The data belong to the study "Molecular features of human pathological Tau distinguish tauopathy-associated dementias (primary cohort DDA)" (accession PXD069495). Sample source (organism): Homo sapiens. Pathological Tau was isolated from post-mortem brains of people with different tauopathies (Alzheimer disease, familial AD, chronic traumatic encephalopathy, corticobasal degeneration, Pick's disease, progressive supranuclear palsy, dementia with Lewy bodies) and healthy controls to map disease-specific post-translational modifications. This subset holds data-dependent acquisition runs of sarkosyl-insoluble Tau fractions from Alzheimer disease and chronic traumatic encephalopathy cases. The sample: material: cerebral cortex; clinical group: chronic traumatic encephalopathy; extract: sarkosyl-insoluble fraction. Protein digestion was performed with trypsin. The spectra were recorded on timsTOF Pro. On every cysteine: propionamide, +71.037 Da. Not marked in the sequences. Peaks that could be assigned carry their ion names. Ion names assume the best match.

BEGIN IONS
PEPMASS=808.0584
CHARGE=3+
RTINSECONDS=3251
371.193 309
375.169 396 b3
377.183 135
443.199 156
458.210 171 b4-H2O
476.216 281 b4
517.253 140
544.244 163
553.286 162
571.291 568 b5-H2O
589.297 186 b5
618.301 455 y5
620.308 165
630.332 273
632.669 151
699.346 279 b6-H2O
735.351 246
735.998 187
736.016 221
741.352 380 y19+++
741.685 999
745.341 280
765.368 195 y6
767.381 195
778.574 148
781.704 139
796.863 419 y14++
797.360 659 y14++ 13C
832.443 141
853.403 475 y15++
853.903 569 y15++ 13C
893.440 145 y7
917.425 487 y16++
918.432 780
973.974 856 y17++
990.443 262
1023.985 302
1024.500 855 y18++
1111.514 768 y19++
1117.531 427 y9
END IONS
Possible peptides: {"SICTLQITDTTGSHQFPAM[+15.9949]QR": "99%"}
Modifications: oxidation on M19
Molecular formula: C101H164N30O35S2
Monoisotopic mass: 2421.1417 Da
Matched intensity: 61%
Bond coverage: 10 of 20
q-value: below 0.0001
Protein match: GTP-binding protein Di-Ras2 (DIRAS2, Q96HU8)
Residues: 53-73
Species: Homo sapiens